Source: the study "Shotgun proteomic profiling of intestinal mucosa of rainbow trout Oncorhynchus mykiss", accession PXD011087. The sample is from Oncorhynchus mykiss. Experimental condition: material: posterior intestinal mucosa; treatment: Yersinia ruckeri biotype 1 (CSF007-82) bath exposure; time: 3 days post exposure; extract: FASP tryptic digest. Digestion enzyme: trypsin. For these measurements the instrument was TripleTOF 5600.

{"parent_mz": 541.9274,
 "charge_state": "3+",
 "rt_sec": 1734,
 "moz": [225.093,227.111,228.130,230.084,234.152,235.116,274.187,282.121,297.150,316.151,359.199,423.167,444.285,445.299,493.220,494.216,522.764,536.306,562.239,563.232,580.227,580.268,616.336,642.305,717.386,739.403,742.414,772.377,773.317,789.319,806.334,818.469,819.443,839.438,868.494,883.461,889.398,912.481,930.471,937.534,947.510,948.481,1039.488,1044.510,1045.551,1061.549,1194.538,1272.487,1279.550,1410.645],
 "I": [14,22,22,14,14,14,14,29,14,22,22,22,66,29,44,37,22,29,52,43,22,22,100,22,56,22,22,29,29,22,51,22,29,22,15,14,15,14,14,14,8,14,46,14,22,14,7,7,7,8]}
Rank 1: HSGPNSPETTGDGLVR
P(correct): 0.99
Mods: none; Monoisotopic mass: 1622.7649 Da; Mass error: -2.8 ppm; Share of listed intensity explained: 39%; Bond coverage: 8 of 15; Observed mass: 1622.760 Da; Residues whose order the peaks leave open: H1-G3, P4-N5, P7-E8, G11-D12, G13-L14, V15-R16
Annotated peaks: 274.19 y2, 444.29 y4, 616.34 y6, 717.39 y7, 359.20 y7^2+, 522.76 y10^2+, 282.12 b3, 493.22 b5, 806.33 b8, 930.47 y9-NH3, 562.24 b6-H2O, 789.32 b8-NH3